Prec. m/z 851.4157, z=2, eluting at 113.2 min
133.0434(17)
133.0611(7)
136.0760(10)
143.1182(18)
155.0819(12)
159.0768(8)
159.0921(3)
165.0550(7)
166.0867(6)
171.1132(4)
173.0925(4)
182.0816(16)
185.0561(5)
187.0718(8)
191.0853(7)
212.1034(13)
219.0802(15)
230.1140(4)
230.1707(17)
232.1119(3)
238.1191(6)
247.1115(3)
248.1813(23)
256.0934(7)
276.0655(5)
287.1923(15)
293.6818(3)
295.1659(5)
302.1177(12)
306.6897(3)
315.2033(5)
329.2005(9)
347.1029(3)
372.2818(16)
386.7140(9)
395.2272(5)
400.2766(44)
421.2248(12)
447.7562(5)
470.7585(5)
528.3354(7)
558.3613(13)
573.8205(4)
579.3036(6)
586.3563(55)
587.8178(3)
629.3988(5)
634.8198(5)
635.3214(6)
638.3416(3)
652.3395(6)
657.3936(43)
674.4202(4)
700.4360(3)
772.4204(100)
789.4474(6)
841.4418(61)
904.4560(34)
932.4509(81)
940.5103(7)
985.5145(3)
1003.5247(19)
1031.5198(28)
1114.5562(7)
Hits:
1. (+229.16)-GLWADC(+57.02)VM(+15.99)ATGLY: high
Theoretical neutral mass: 1700.8105 Da | Cleavages seen: 9 of 12 | Protein: Claudin-11 (Cldn11, Q60771) | Location: 51-63 | Species: Mus musculus | Order not fixed by the main ion series: M8-G11
Fragment ions:
133.0434: imm. C(cam)
136.0760: imm. Y
143.1182: int. GL-28
155.0819: int. AT-18
159.0768: int. TG
159.0921: imm. W
171.1132: int. GL
173.0925: int. AT
182.0816: y1
187.0718: int. AD
191.0853: int. M(+15.99)A-28
212.1034: int. ATG-18
219.0802: int. M(+15.99)A
230.1140: int. ATG
230.1707: cleaved tag
247.1115: int. VM(+15.99)
276.0655: int. DC(+57.02)
287.1923: b1
295.1659: y2
347.1029: int. ADC(+57.02)
372.2818: a2
400.2766: b2
558.3613: a3
586.3563: b3
629.3988: a4
657.3936: b4
772.4204: b5
904.4560: a6
932.4509: b6
1003.5247: a7
1031.5198: b7
1114.5562: b8-64

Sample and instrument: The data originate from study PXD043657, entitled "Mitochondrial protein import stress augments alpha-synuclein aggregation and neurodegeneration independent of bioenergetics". Sample organism: Mus musculus. Recorded for this sample: material: spinal cord, Triton X-100 insoluble fraction; extract: 0.5% Triton X-100 insoluble fraction. Peptides were generated by digestion with trypsin. What were the spectra measured on? Orbitrap Fusion Lumos.